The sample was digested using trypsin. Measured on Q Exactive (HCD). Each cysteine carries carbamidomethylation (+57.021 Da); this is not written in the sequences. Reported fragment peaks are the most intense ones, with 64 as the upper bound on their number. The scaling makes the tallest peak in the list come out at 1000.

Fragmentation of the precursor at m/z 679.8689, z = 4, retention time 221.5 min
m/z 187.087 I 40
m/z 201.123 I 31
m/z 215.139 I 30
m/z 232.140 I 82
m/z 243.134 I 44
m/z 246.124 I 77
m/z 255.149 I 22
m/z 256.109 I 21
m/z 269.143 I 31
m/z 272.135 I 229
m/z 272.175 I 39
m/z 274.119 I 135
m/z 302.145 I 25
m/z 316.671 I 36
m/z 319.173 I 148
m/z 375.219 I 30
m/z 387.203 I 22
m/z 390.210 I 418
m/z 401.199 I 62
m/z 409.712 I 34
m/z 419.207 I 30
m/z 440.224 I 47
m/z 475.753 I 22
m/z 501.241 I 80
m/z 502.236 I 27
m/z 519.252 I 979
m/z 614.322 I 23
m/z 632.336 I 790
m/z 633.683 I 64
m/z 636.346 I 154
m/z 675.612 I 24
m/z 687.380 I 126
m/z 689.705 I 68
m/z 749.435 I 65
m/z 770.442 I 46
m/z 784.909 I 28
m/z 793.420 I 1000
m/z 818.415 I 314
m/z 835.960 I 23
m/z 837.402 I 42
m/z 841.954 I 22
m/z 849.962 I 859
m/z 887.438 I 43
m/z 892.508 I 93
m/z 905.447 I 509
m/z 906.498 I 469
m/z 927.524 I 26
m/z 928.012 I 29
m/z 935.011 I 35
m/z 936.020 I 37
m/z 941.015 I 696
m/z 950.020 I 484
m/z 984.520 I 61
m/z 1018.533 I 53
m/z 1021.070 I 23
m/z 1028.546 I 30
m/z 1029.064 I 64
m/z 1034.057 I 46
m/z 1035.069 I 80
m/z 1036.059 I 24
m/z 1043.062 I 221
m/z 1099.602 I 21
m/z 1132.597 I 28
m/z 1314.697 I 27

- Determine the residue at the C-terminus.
  R (arginine).

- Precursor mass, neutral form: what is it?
  2715.446 Da, which is the difference m/z − 1.00728 multiplied by 4.

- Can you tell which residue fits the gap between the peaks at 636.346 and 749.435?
  A difference of 113.089 is observed; it matches leucine or isoleucine (L/I), residue mass 113.084.

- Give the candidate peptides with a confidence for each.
  RDPAPVLPLREEPDLLSWLEASGR, probability 99%

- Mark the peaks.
  201.123  int(LS)
215.139  int(LE-CO)
232.140  y2
243.134  int(LE)
246.124  int(SW-CO)
256.109  int(SW-H2O)
269.143  b5^2+
272.135  b2
274.119  int(SW)
302.145  y3-NH3
316.671  y6^2+
319.173  y3
375.219  b7^2+
387.203  int(LSW)
390.210  y4
401.199  y7-NH3^2+
409.712  y7^2+
440.224  b4
501.241  y5-H2O
519.252  y5
614.322  y6-H2O
632.336  y6
633.683  b17^3+
636.346  b6
675.612  parent-NH3^4+
687.380  b12^2+
749.435  b7
784.909  b14-NH3^2+
793.420  b14^2+
818.415  y7
849.962  b15^2+
887.438  y8-H2O
905.447  y8
906.498  b16^2+
941.015  b17-H2O^2+
950.020  b17^2+
984.520  y17^2+
1018.533  y9
1034.057  b18-H2O^2+
1043.062  b18^2+
1099.602  b19^2+

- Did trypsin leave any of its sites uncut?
  2, on the C-terminal side of R1 and R10.

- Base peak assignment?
  m/z: 793.420 | Ion: b14^2+ | Description: the first 14 residues (RDPAPVLPLREEPD), charge 2+